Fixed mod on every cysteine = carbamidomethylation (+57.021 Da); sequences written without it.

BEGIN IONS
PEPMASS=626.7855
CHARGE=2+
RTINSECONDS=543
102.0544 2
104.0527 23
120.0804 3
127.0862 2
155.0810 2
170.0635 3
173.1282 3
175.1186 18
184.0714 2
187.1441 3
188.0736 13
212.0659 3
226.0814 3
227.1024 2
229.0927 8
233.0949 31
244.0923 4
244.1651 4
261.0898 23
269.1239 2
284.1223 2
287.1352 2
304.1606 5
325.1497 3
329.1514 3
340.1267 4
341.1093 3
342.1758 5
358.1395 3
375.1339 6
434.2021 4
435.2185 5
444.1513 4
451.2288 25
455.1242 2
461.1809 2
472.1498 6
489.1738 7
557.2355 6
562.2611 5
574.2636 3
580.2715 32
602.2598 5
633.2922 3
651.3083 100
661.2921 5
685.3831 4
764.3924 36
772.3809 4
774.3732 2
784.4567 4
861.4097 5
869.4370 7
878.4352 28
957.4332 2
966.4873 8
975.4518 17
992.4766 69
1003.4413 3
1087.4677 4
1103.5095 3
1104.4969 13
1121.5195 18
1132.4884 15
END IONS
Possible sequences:
1. MENNLAEFER	very high, 99%
Mods: none
Chemical formula: C52H81N15O19S
Calculated mass: 1251.5554 Da
Precursor mass error: +0.8 ppm
Intensity explained: 79%
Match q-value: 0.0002
Measured neutral mass: 1251.556 Da
Peak annotations:
ion	m/z
y1	175.12
y2	304.16
y3	451.23
y4	580.27
y5	651.31
y6	764.39
y7	878.44
y8	992.48
y9	1121.52
b2	261.09
b3	375.13
b4	489.17
b5	602.26
y2-17	287.14
y3-17	434.20
y4-18	562.26
y5-18	633.29
y7-17	861.41
y8-17	975.45
y9-18	1103.51
y9-17	1104.50
b4-17	472.15
a2	233.09
a4	461.18
a5	574.26
int(EN-18)	226.08
int(NN)	229.09
int(EN)	244.09
int(NNL)	342.18
Imm-E	102.05
Imm-M	104.05
Imm-F	120.08

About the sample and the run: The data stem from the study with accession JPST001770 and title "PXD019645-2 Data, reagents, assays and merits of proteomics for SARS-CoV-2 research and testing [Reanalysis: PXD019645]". The sample was digested using trypsin. Instrument used: Orbitrap Fusion Lumos.